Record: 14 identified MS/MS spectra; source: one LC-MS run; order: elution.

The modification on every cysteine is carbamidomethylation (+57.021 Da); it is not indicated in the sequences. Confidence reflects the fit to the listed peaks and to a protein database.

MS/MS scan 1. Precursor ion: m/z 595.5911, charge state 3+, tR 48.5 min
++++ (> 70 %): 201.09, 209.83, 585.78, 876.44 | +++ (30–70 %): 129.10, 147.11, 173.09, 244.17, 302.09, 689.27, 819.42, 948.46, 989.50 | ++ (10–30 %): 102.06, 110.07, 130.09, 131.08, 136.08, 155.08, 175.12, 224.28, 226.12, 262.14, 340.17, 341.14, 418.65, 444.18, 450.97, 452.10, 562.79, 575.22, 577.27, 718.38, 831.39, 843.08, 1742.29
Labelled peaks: {"102.06": "immonium E", "175.12": "y1", "418.65": "b7(2+)", "444.18": "b4", "575.22": "b5", "689.27": "b6", "718.38": "y6", "819.42": "y7", "948.46": "y8"}
Proposed sequence: RGDDMNM(+15.99)ETSDDLIR isolated at M+1 (prob. 99%)
Explained intensity: 20%; Bonds covered: 7 of 14; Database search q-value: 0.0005

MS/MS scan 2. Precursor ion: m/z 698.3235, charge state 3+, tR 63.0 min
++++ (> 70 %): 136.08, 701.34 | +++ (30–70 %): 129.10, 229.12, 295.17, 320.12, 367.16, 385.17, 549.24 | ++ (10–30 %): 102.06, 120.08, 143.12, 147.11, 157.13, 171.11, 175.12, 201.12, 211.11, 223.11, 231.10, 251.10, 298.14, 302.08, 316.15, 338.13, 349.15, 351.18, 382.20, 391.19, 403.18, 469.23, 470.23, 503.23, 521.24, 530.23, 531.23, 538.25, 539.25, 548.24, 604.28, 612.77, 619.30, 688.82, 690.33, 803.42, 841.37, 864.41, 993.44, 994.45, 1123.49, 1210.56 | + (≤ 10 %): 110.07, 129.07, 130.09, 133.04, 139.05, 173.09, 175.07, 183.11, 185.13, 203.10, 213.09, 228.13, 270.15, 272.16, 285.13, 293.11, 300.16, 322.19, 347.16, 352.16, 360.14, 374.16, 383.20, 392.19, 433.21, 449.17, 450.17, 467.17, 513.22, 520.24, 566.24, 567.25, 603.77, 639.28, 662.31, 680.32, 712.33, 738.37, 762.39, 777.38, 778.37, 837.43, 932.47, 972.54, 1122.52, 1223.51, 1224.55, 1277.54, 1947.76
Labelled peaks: {"102.06": "immonium E", "133.04": "immonium C(cam)", "136.08": "immonium Y", "175.12": "y1", "270.15": "internal PTA", "298.14": "internal SDL-H2O", "316.15": "internal SDL", "351.18": "y6(2+)", "503.23": "y4", "538.25": "b9(2+)", "604.28": "y5", "639.28": "b11(2+)", "701.34": "y6", "712.33": "b6", "841.37": "b7", "1277.54": "b11"}
Proposed sequence: YGKEYAEYASDLPTACPR isolated at M+2 (prob. 90%)
Explained intensity: 25%; Bonds covered: 8 of 17; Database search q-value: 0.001

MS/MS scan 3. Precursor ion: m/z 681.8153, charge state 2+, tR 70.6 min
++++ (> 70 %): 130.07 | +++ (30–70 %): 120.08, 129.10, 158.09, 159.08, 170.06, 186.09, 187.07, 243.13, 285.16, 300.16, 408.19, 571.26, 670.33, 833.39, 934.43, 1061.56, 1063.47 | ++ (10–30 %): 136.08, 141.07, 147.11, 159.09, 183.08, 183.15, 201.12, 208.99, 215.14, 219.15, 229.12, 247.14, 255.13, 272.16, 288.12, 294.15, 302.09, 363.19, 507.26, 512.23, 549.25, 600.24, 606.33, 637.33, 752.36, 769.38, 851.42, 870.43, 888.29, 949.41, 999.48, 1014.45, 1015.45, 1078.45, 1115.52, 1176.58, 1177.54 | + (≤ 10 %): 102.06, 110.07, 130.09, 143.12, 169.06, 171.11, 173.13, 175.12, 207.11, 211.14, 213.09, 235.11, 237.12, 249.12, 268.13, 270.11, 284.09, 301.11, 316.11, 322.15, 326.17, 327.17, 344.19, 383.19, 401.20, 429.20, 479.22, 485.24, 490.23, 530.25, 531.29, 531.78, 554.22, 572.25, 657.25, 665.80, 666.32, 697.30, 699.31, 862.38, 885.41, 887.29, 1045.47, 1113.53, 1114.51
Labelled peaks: {"102.06": "immonium E", "129.10": "y1-H2O", "130.09": "y1-NH3", "136.08": "immonium Y", "147.11": "y1", "159.08": "a2", "169.06": "b2-H2O", "187.07": "b2", "272.16": "a3", "294.15": "y2", "300.16": "b3", "401.20": "a4", "408.19": "y3", "429.20": "b4", "507.26": "y4-CH4SO", "512.23": "b5-H2O", "530.25": "b5", "554.22": "y4-NH3", "571.26": "y4", "606.33": "y5-CH4SO", "670.33": "y5", "769.38": "y6-CH4SO", "833.39": "y6", "870.43": "y7-CH4SO", "934.43": "y7", "999.48": "y8-CH4SO", "1045.47": "y8-H2O", "1063.47": "y8"}
Proposed sequence: N(+0.98)ALETYVYNM(+15.99)K (prob. 90%)
Precursor mass error: -0.9 ppm; Explained intensity: 37%; Bonds covered: 9 of 10; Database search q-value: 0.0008

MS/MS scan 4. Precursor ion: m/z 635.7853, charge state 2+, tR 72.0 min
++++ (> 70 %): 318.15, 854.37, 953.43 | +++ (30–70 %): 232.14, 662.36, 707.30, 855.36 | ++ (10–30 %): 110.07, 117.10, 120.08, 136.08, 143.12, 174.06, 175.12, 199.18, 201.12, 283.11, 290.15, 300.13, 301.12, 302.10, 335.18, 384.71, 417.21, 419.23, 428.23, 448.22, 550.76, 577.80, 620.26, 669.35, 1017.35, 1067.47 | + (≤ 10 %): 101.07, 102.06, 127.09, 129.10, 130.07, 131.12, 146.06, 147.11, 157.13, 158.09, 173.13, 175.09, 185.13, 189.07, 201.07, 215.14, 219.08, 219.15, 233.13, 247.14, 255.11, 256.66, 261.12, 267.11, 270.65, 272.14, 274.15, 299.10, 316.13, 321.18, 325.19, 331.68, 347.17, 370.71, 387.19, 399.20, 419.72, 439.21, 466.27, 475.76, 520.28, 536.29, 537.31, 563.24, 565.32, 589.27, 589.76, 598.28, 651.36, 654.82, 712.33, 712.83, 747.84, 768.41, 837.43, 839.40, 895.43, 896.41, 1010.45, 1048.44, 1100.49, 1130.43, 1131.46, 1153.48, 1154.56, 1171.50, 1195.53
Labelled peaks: {"120.08": "immonium F", "158.09": "y1-NH3", "175.12": "y1", "219.15": "internal VF-CO", "232.14": "y2", "247.14": "internal VF", "290.15": "a2", "300.13": "b2-H2O", "318.15": "b2", "347.17": "y3", "399.20": "b3-H2O", "417.21": "b3", "448.22": "y4", "563.24": "y5", "620.26": "y6", "707.30": "y7", "854.37": "y8", "953.43": "y9", "1153.48": "y10-H2O", "1171.50": "y10"}
Proposed sequence: VW(+31.99)VFSGDTDGR (prob. 90%)
Precursor mass error: -5.1 ppm; Explained intensity: 47%; Bonds covered: 10 of 10; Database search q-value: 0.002

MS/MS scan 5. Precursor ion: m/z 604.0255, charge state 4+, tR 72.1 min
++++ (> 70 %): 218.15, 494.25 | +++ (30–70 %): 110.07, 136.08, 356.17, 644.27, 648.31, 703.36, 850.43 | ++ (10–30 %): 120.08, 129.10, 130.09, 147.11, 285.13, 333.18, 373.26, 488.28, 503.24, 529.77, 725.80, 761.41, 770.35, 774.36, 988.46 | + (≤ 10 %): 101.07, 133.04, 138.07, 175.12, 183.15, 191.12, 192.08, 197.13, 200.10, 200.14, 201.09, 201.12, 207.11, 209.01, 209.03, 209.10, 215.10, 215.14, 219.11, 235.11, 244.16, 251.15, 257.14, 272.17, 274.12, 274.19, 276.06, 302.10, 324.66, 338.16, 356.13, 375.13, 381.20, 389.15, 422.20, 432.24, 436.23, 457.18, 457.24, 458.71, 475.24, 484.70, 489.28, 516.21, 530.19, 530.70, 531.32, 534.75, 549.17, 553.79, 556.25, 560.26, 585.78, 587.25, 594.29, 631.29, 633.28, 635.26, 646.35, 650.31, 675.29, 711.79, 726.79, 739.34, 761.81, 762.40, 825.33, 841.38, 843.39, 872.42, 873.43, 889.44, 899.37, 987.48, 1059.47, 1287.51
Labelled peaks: {"101.07": "immonium Q", "110.07": "immonium H", "133.04": "immonium C(cam)", "136.08": "immonium Y", "175.12": "y1", "251.15": "b2", "274.19": "y2", "324.66": "y5(2+)", "373.26": "y3", "375.13": "internal CDV", "381.20": "y6(2+)", "389.15": "internal CLD", "436.23": "y7-H2O(2+)", "488.28": "y4", "549.17": "internal CCLD", "631.29": "y5-NH3", "635.26": "b10-H2O(2+)", "644.27": "b10(2+)", "648.31": "y5", "725.80": "b11(2+)", "739.34": "b6", "825.33": "b13(2+)", "872.42": "y7-NH3", "873.43": "y7-NH3 isotope", "889.44": "y7", "899.37": "b7", "1287.51": "b10"}
Proposed sequence: LHTHSYCCLDYAQICDVVR isolated at M+3 (prob. 99%)
Explained intensity: 28%; Bonds covered: 12 of 18; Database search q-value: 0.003

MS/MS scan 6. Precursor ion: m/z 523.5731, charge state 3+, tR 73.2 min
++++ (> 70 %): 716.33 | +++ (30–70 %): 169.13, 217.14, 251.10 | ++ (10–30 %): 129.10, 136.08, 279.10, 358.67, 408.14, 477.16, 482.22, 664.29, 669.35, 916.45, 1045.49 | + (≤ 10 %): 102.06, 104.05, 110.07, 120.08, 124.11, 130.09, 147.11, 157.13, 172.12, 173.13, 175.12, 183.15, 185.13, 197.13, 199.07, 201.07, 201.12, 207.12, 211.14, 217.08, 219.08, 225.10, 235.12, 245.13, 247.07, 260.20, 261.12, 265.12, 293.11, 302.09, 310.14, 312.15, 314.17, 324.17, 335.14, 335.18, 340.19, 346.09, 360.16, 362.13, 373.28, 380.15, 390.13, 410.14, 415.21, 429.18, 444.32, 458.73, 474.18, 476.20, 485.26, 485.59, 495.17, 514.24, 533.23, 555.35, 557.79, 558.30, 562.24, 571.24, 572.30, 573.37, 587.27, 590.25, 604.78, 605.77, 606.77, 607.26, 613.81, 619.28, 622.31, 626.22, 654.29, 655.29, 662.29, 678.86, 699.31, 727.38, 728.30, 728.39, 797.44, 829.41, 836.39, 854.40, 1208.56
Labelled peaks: {"102.06": "immonium E", "104.05": "immonium M", "110.07": "immonium H", "120.08": "immonium F", "136.08": "immonium Y", "173.13": "internal SL-CO", "175.12": "y1", "183.15": "internal LP-CO", "199.07": "internal ES-H2O", "201.12": "internal SL", "207.12": "internal PH-CO", "211.14": "internal LP", "217.08": "internal ES", "217.14": "a2", "219.08": "internal MD-CO", "235.12": "internal PH", "245.13": "b2", "247.07": "internal MD", "251.10": "internal DY-CO", "265.12": "internal YE-CO", "279.10": "internal DY", "293.11": "internal YE", "310.14": "y4(2+)", "358.67": "y5(2+)", "360.16": "b3", "362.13": "internal YES-H2O", "380.15": "internal YES", "390.13": "internal DYE-H2O", "408.14": "internal DYE", "410.14": "internal MDY", "415.21": "y6(2+)", "458.73": "y7(2+)", "482.22": "y3", "495.17": "internal DYES", "514.24": "y8-H2O(2+)", "604.78": "y9(2+)", "619.28": "y4", "662.29": "y10(2+)", "699.31": "y5-NH3", "716.33": "y5", "829.41": "y6", "916.45": "y7", "1045.49": "y8", "1208.56": "y9"}
Proposed sequence: IMDYESLPHFCR isolated at M+1 (prob. 99%)
Explained intensity: 63%; Bonds covered: 9 of 11; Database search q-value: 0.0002

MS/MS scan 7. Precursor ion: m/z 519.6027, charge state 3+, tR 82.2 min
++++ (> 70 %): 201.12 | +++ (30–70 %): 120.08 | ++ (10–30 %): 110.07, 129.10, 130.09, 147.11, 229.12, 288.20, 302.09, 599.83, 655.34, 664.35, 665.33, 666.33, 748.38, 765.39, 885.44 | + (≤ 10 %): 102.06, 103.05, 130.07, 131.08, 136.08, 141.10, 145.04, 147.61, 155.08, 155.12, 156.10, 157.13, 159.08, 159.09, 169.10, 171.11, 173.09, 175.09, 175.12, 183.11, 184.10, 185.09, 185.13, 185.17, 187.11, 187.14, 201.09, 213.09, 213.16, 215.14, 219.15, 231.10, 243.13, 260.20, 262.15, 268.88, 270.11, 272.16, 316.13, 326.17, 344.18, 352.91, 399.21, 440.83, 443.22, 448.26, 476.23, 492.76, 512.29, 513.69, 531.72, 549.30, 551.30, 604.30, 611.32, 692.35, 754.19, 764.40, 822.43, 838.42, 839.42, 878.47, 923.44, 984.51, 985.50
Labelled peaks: {"102.06": "immonium E", "110.07": "immonium H", "129.10": "y1-H2O", "130.09": "y1-NH3", "136.08": "immonium Y", "147.11": "y1", "185.17": "internal IV-CO", "187.14": "internal TI-CO", "201.12": "a2", "213.09": "internal ET-H2O", "213.16": "internal IV", "215.14": "internal TI", "229.12": "b2", "231.10": "internal ET", "243.13": "internal LE", "260.20": "y2", "326.17": "internal LET-H2O", "344.18": "internal LET", "443.22": "y7(2+)", "448.26": "y4", "492.76": "y8(2+)", "549.30": "y9(2+)", "599.83": "y10(2+)", "611.32": "y5", "655.34": "y11-H2O(2+)", "664.35": "y11(2+)", "748.38": "y6", "885.44": "y7", "984.51": "y8"}
Proposed sequence: DLETIVHHYGMLK isolated at M+1 (prob. 99%)
Explained intensity: 57%; Bonds covered: 10 of 12; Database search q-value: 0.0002

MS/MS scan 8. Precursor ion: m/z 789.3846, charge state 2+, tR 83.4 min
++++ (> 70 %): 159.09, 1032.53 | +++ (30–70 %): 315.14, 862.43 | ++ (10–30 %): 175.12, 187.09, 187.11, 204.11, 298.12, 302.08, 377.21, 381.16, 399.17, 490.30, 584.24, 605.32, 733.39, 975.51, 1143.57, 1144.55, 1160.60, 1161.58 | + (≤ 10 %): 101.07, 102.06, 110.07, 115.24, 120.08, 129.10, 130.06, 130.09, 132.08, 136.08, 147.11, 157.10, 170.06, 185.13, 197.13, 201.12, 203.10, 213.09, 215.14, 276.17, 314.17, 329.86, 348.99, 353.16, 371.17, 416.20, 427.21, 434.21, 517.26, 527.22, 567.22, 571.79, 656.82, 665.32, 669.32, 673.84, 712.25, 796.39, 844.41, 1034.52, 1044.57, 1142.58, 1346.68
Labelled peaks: {"101.07": "immonium Q", "102.06": "a1", "159.09": "immonium W", "175.12": "y1", "197.13": "internal IT-H2O", "203.10": "a2", "213.09": "b2-H2O", "215.14": "internal IT", "276.17": "y2", "315.14": "internal WQ", "377.21": "y3", "399.17": "b3-H2O", "416.20": "internal TWQ", "490.30": "y4", "527.22": "b4-H2O", "571.79": "y10-H2O(2+)", "584.24": "b5-H2O", "605.32": "y5", "665.32": "y11-NH3(2+)", "673.84": "y11(2+)", "733.39": "y6", "844.41": "y7-H2O", "862.43": "y7", "975.51": "y8", "1032.53": "y9", "1142.58": "y10-H2O", "1143.57": "y10-NH3", "1160.60": "y10", "1346.68": "y11"}
Proposed sequence: ETWQGLEQDITTR isolated at M+1 (prob. 99%)
Explained intensity: 69%; Bonds covered: 11 of 12; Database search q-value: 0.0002

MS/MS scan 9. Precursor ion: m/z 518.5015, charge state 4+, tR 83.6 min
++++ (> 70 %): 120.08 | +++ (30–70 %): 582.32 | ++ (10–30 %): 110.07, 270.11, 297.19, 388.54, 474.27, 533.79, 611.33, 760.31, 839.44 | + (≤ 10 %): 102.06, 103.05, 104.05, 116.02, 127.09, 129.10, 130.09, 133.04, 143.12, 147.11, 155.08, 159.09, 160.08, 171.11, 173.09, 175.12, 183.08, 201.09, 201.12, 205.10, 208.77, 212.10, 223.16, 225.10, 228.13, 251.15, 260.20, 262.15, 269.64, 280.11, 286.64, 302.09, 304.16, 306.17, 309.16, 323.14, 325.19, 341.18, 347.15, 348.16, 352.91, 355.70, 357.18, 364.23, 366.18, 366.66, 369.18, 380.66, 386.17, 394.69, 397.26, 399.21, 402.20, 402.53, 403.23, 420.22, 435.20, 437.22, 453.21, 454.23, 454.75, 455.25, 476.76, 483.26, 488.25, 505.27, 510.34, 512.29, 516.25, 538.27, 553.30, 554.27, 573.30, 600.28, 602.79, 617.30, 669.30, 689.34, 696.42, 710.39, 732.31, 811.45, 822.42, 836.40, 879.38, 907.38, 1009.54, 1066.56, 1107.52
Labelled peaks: {"102.06": "immonium E", "110.07": "immonium H", "120.08": "immonium F", "127.09": "internal PG-CO", "133.04": "immonium C(cam)", "143.12": "internal GI-CO", "155.08": "internal PG", "171.11": "internal GI", "175.12": "y1", "201.12": "a2", "212.10": "internal PGG", "223.16": "internal LH-CO", "225.10": "internal HS", "228.13": "internal GGI", "251.15": "internal LH", "304.16": "y2", "306.17": "y5(2+)", "325.19": "internal PGGI", "348.16": "b3-H2O", "355.70": "y6(2+)", "357.18": "internal GGIE", "366.18": "b3", "380.66": "b6(2+)", "388.54": "y11(3+)", "403.23": "y3", "420.22": "y7(2+)", "435.20": "b4-H2O", "437.22": "internal EVHA", "453.21": "b4", "454.23": "internal PGGIE", "474.27": "y4", "476.76": "y8(2+)", "505.27": "y9(2+)", "533.79": "y10(2+)", "553.30": "internal PGGIEV", "573.30": "y11-H2O(2+)", "582.32": "y11(2+)", "600.28": "b5", "611.33": "y5", "710.39": "y6", "732.31": "a6", "760.31": "b6", "822.42": "y7-NH3", "839.44": "y7", "879.38": "a7", "907.38": "b7", "1009.54": "y9", "1066.56": "y10"}
Proposed sequence: DLHSFCFPGGIEVHAVER isolated at M+1 (prob. 99%)
Explained intensity: 63%; Bonds covered: 15 of 17; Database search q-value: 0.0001

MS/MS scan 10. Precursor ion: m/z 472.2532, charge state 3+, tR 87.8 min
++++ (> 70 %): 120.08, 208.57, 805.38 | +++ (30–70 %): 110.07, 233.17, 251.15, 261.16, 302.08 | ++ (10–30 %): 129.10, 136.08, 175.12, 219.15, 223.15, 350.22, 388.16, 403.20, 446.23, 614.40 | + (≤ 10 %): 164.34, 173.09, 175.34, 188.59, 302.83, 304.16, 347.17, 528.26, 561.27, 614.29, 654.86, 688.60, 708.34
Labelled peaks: {"110.07": "immonium H", "120.08": "immonium F", "175.12": "y1", "233.17": "a2", "251.15": "internal IH", "261.16": "b2", "347.17": "y3", "350.22": "internal VIH", "403.20": "y7(2+)", "446.23": "y4", "528.26": "y9(2+)", "561.27": "y5", "708.34": "y6", "805.38": "y7"}
Proposed sequence: LFVIHPFDVGDR (prob. 99%)
Precursor mass error: -1.9 ppm; Explained intensity: 62%; Bonds covered: 8 of 11; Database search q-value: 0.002; Protein match: Mechanosensitive ion channel protein 6 (MSL6, Q9SYM1); Location: 668-679; Termini: one end was not made by the enzyme

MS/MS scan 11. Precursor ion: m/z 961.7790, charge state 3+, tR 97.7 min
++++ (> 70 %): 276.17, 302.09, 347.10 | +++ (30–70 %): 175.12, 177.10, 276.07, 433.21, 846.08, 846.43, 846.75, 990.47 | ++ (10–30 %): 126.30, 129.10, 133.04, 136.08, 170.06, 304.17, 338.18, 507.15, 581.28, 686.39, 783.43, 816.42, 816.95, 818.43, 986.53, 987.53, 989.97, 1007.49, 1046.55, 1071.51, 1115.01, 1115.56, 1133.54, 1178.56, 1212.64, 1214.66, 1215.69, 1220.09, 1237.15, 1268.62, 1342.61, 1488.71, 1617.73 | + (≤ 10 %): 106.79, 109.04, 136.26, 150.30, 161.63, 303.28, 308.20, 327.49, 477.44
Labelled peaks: {"133.04": "a1", "136.08": "immonium Y", "175.12": "y1", "276.07": "b2", "308.20": "internal PPI", "338.18": "y2", "347.10": "b3", "846.08": "y22(3+)", "989.97": "y17(2+)", "990.47": "y17(2+) isotope", "1071.51": "y18(2+)", "1115.01": "y19(2+)", "1133.54": "y9", "1220.09": "y21(2+)", "1268.62": "y22(2+)"}
Proposed sequence: CDAPPISYPDQYSLAAAQQAM(+15.99)HLYR isolated at M+1 (prob. 90%)
Explained intensity: 34%; Bonds covered: 9 of 24; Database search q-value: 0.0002; Protein match: GBF-interacting protein 1 (GIP1, Q8VZS6); Location: 362-386

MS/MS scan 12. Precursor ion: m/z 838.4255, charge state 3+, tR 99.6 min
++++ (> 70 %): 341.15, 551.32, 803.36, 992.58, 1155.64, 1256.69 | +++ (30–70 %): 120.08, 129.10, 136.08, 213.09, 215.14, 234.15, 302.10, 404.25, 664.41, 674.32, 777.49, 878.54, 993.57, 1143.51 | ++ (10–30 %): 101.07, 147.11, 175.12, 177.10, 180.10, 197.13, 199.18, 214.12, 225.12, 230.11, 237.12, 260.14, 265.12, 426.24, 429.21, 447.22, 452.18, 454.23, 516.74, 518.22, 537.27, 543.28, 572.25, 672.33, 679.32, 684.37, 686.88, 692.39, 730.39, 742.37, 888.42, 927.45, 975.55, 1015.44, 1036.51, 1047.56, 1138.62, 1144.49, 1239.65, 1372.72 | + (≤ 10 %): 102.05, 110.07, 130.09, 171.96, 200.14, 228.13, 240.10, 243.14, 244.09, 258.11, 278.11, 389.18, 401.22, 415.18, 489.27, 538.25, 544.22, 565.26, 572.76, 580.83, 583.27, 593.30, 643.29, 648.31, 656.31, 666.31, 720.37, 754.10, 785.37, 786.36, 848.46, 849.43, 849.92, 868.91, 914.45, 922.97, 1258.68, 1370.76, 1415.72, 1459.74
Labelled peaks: {"101.07": "immonium Q", "102.05": "immonium E", "120.08": "immonium F", "129.10": "y1-H2O", "130.09": "y1-NH3", "136.08": "immonium Y", "147.11": "y1", "197.13": "internal IT-H2O", "213.09": "internal PD", "215.14": "internal IT", "234.15": "y2", "237.12": "internal TY-CO", "244.09": "internal DQ", "260.14": "b2", "265.12": "internal TY", "278.11": "internal YN", "341.15": "internal PDQ", "389.18": "b3", "404.25": "y4", "415.18": "internal EEGV", "454.23": "internal PDQI", "518.22": "b4", "551.32": "y5", "572.25": "b10(2+)", "656.31": "b6-H2O", "664.41": "y6", "674.32": "b6", "679.32": "b12(2+)", "777.49": "y7", "803.36": "b7", "878.54": "y8", "975.55": "y9-NH3", "992.58": "y9", "1015.44": "b9", "1138.62": "y10-NH3", "1143.51": "b10", "1155.64": "y10", "1239.65": "y11-NH3", "1256.69": "y11"}
Proposed sequence: MKEEGVEPDQITYNTLIFGLSK isolated at M+1 (prob. 99%)
Explained intensity: 64%; Bonds covered: 17 of 21; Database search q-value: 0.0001

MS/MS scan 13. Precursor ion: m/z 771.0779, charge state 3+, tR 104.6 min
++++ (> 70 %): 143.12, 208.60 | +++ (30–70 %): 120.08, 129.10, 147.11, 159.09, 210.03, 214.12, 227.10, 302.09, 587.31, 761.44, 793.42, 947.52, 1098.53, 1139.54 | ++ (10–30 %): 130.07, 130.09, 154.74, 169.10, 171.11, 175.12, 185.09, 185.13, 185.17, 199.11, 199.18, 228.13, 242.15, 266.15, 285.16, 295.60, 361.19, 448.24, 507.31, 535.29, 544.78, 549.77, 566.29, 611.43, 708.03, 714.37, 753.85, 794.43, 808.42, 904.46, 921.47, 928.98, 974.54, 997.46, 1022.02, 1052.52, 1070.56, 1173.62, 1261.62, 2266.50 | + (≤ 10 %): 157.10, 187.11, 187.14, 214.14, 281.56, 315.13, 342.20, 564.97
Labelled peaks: {"143.12": "a2", "171.11": "b2", "175.12": "y1", "566.29": "y4", "793.42": "y6", "808.42": "y13(2+)", "904.46": "y7-NH3", "921.47": "y7", "928.98": "y15(2+)", "1022.02": "y17(2+)", "1070.56": "y18(2+)"}
Proposed sequence: GLPSVLQLDHDTLQNLEVYR isolated at M+1 (prob. 90%)
Explained intensity: 18%; Bonds covered: 8 of 19; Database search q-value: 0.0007

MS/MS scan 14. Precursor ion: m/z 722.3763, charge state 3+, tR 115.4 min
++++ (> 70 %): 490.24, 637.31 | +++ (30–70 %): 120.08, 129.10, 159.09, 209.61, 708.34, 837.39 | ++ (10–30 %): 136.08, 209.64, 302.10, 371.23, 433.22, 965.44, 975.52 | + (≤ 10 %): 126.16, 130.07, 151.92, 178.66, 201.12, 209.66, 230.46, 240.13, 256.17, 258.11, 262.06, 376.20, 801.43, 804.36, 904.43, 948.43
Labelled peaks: {"120.08": "immonium F", "159.09": "immonium W", "201.12": "internal LS", "240.13": "b2-H2O", "258.11": "internal QE", "371.23": "b3", "433.22": "y5", "490.24": "y6", "637.31": "y7", "708.34": "y8", "837.39": "y9", "965.44": "y10"}
Proposed sequence: EKILSLLDTWQEAFGGSGGR isolated at M+1 (prob. 90%)
Explained intensity: 64%; Bonds covered: 7 of 19; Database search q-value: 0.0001

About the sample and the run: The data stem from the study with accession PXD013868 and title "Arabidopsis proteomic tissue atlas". The sample analysed here came from Arabidopsis thaliana. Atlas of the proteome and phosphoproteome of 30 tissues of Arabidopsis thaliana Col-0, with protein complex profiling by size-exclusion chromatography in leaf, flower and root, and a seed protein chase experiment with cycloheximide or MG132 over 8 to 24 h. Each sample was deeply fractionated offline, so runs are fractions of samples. Sample details: strain: Columbia-0; genotype: wild type. Digested with trypsin. Fragmentation was carried out by HCD, with Q Exactive HF as the instrument.